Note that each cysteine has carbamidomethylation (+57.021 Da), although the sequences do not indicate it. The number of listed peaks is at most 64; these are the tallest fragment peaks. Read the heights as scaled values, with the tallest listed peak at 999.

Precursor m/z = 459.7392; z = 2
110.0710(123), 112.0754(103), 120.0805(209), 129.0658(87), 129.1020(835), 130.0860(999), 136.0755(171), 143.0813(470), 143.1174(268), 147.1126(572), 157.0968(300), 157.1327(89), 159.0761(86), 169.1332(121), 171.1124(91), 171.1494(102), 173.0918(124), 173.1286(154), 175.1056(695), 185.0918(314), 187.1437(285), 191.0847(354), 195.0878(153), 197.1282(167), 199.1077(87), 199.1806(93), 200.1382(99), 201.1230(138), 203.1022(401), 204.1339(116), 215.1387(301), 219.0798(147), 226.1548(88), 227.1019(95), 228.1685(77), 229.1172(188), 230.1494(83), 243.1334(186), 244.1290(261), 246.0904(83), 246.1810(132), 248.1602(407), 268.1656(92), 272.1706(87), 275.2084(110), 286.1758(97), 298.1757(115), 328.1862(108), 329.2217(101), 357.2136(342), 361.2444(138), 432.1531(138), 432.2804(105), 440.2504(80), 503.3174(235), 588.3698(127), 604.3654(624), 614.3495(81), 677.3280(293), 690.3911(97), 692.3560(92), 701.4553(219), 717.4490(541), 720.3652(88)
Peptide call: AGINMDAVK 98%
Calculated monoisotopic mass: 917.4641 Da | Error: -0.2 ppm | Explained intensity: 22% | Stretches of unproven order: A1-G2, N4-A7
Interpreted peaks: b2 = 129.07 | y1-H2O = 129.10 | y1-NH3 = 130.09 | y1 = 147.11 | y2-H2O = 228.17 | y2 = 246.18 | y6 = 677.33

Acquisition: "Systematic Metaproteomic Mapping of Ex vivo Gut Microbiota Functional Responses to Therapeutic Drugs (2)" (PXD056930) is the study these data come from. Sample conditions: organism: human gut metagenome; material: feces (ex vivo cultured gut microbiota). Digestion protease: trypsin. Run on Orbitrap Exploris 480, fragmented with HCD.